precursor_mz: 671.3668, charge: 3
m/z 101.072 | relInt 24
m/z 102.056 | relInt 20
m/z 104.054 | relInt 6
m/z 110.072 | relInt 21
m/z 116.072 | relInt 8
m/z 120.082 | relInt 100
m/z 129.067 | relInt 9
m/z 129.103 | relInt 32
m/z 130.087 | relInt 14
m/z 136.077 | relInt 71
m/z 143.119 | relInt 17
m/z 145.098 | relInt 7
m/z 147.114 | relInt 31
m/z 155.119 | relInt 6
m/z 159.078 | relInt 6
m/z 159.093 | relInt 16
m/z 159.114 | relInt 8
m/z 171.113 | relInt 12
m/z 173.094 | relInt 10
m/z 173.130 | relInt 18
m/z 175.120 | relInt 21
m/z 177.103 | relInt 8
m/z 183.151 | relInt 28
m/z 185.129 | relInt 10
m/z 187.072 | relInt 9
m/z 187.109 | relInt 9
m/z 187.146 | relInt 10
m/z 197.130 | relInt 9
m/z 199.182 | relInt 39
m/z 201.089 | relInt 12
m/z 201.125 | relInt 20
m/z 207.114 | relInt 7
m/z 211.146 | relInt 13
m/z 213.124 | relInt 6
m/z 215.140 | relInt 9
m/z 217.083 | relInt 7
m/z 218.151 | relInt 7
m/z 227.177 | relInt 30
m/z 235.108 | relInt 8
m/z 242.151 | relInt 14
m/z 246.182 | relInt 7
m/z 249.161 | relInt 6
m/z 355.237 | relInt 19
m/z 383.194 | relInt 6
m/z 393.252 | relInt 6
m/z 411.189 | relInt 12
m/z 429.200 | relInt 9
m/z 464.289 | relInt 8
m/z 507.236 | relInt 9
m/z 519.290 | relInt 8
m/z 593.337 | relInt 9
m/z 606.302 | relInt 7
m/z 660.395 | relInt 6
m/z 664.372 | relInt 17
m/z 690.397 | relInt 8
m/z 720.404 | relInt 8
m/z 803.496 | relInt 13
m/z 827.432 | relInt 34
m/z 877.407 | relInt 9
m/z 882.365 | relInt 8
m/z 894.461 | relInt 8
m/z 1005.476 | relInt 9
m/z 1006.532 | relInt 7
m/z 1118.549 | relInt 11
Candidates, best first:
1. IIQLTGFSDPIYAEAFVK - 99%
Molecular formula: C96H146N20O27
Error: +5.9 ppm
Bonds covered: 10 of 17
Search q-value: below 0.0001
Measured neutral mass: 2011.079 Da
Order taken from the database: L4-D9, P10-I11
Marked peaks:
| m/z | ion |
|---|---|
| 101.072 | Imm-Q |
| 102.056 | Imm-E |
| 120.082 | Imm-F |
| 129.103 | y1-H2O |
| 130.087 | y1-NH3 |
| 136.077 | Imm-Y |
| 147.114 | y1 |
| 159.078 | internal TG |
| 173.094 | internal AE-CO |
| 183.151 | internal PI-CO |
| 187.146 | internal LT-CO |
| 197.130 | y3 2+ |
| 199.182 | a2 |
| 201.089 | internal AE |
| 207.114 | internal FS-CO |
| 211.146 | internal PI |
| 215.140 | internal LT |
| 227.177 | b2 |
| 235.108 | internal FS |
| 242.151 | internal IQ |
| 246.182 | y2 |
| 355.237 | b3 |
| 393.252 | y3 |
| 464.289 | y4 |
| 519.290 | y9 2+ |
| 593.337 | y5 |
| 664.372 | y6 |
| 827.432 | y7 |

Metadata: The biological source of the sample is Candida albicans. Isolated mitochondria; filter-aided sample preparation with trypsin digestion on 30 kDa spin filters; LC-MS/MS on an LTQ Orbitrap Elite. Conditions of this sample: material: isolated mitochondria; extract: FASP trypsin digest. Enzyme: trypsin. For these measurements the instrument was LTQ Orbitrap Elite and fragmentation was done by HCD.